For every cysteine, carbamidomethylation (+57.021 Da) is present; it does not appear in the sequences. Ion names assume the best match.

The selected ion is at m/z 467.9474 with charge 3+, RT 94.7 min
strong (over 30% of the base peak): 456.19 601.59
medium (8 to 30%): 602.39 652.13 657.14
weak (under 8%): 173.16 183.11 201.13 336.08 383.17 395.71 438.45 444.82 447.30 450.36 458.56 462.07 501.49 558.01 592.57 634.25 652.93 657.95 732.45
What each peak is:
y6: 732.45
y8^2: 501.49
y9^2: 558.01
y10^2: 601.59
y11^2: 652.13
b2: 201.13
y10-18^2: 592.57
a2: 173.16
precursor-18^3: 462.07
Rank 1: VTSILRPPFLMK 0.99
Calculated monoisotopic mass: 1400.8214 Da; Precursor error: -0.7 ppm; Cleavages seen: 5 of 11

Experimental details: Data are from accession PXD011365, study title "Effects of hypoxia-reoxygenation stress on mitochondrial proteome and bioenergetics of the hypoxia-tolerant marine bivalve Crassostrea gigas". Taxon: Magallana gigas. Experimental condition: material: gill mitochondria; extract: phosphoprotein-enriched mitochondrial proteins. For digestion, trypsin was used. Spectra were acquired by CID fragmentation. MS2 resolution: low (0.5 m/z tolerance).